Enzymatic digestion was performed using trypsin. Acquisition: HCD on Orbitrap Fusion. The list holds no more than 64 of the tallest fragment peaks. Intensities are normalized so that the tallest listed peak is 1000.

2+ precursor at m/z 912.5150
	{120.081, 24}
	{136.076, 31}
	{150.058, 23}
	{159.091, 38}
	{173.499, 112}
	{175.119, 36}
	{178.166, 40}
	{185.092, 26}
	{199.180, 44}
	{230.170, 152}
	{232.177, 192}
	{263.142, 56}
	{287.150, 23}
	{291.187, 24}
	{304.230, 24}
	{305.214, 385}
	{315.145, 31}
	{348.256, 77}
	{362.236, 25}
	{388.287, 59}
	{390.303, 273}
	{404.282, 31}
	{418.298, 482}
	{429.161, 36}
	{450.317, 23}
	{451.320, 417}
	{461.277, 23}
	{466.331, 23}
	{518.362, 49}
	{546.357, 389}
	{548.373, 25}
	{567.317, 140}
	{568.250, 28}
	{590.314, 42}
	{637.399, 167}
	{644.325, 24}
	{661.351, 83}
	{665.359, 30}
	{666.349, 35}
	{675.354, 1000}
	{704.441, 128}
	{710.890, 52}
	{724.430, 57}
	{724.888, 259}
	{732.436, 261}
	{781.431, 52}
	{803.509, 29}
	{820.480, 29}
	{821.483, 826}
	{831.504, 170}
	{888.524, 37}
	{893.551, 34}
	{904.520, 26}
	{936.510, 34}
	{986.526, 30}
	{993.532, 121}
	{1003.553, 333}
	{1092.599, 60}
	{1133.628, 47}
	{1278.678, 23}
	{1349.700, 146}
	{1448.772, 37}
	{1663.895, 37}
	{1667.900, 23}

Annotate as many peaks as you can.
451.320 y1 +K[+304.2071], 637.399 y2 +W, 724.430 y3 +S, 821.483 y4 +P, 936.510 y5 +D, 993.532 y6 +G, 1092.599 y7 +V, 1278.678 y8 +W, 418.298 b1 +[+304.2071]-I, 546.357 b2 +Q, 732.436 b3 +W, 831.504 b4 +V, 888.524 b5 +G, 1003.553 b6 +D, 986.526 b6-NH3, 390.303 a1, 518.362 a2, 704.441 a3, 803.509 a4, 185.092 internal PS, 287.150 internal QW-CO, 315.145 internal QW, 159.091 Imm-W, 305.214 cleaved tag

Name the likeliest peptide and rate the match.
[+304.2071]-IQWVGDPSWK[+304.2071], 99%

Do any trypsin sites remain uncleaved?
None were missed.